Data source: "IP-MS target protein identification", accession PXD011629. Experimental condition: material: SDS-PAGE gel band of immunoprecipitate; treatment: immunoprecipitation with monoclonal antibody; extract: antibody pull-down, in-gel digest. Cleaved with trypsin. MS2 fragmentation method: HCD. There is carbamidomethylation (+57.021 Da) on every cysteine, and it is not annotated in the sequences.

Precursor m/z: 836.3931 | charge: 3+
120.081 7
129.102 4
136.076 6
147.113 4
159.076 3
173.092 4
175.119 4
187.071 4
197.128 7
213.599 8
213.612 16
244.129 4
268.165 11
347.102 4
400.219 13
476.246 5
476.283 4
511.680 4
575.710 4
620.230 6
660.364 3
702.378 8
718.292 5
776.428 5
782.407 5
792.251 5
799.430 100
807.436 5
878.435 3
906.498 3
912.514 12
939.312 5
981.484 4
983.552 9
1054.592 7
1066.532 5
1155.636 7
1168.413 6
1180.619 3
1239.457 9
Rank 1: AN[Deamidated]CSDNEFTQALTAAIPPESLTR [strong]
PTMs: deamidation on N2
Elemental formula: C105H167N29O40S
Mass error: -2.8 ppm
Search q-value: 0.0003
Protein: MICOS complex subunit MIC60 (IMMT, Q16891)
Residues: 601-623
Taxon: Homo sapiens
Precursor neutral mass: 2506.157 Da
Order not fixed by the main ion series: A1-N2, S4-E7, T9-Q10, P18-E19, S20-T22
Labelled peaks: [(175.12, "y1"), (476.28, "y4"), (702.38, "y6"), (799.43, "y7"), (400.22, "y7(2+)"), (912.51, "y8"), (983.55, "y9"), (1054.59, "y10"), (1155.64, "y11"), (187.07, "b2"), (347.10, "b3"), (792.25, "b7"), (939.31, "b8"), (1168.41, "b10"), (1239.46, "b11"), (782.41, "y7-NH3"), (776.43, "y15-NH3(2+)"), (159.08, "a2"), (173.09, "internal TA"), (244.13, "internal TAA"), (120.08, "Imm-F")]